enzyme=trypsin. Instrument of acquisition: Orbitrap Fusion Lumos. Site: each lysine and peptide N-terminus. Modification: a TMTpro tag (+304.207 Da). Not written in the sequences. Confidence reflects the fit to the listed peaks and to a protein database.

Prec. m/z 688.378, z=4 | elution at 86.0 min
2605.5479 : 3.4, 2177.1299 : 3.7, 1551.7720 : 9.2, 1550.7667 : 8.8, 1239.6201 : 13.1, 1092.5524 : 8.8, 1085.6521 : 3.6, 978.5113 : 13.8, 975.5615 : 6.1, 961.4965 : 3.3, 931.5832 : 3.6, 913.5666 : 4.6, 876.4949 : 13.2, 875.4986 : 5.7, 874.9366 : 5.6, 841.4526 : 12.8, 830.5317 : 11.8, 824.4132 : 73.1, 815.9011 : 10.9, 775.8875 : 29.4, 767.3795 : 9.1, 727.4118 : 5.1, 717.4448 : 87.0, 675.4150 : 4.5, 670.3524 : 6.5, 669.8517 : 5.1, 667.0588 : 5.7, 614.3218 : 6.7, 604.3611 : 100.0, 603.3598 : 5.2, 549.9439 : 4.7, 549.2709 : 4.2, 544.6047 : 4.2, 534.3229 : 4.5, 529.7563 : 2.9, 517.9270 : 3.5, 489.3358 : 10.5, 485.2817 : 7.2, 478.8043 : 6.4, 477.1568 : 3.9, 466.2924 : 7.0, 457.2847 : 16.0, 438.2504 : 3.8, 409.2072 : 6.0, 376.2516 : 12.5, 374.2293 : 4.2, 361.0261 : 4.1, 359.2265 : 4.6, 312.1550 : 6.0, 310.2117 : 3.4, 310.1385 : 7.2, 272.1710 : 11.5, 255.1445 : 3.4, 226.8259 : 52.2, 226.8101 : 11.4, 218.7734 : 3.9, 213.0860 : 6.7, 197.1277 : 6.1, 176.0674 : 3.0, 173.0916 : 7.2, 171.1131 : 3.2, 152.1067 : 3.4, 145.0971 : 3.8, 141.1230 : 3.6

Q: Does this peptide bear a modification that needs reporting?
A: No, there is none to report.

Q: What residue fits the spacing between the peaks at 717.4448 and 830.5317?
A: The residue mass of leucine or isoleucine (L/I) is 113.0841, which matches the gap of 113.0869.

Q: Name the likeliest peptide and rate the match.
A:
- ALDILTATPPDVFNHNLENVPR (prob. 99%)

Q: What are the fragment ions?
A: 272.1710: y2 +PR | 485.2817: y4 +NV | 614.3218: y5 +E | 727.4118: y6 +L | 841.4526: y7 +N | 978.5113: y8 +H | 1092.5524: y9 +N | 1239.6201: y10 +F | 669.8517: y11^2 +V | 1550.7667: y13 +PD | 775.8875: y13^2 | 824.4132: y14^2 +P | 549.9439: y14^3 | 874.9366: y15^2 +T | 376.2516: b1 +A | 489.3358: b2 +L | 604.3611: b3 +D | 717.4448: b4 +I | 830.5317: b5 +L | 931.5832: b6 +T | 255.1445: y2-NH3 | 767.3795: y13-NH3^2 | 815.9011: y14-NH3^2 | 913.5666: b6-H2O | 1085.6521: b8-H2O | 145.0971: TA-CO internal | 173.0916: TA internal | 197.1277: VP internal | 213.0860: PD internal | 310.1385: PPD internal | 312.1550: PDV internal | 409.2072: PPDV internal | 670.3524: y11^2 13C | 1551.7720: y13 13C

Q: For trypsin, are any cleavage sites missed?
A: No site was missed.

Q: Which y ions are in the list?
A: y2, y4, y5, y6, y7, y8, y9, y10, y11, y13, y14 and y15.

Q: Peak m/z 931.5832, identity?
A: That peak, m/z 931.5832, is b6: the first 6 residues (ALDILT), charge 1+.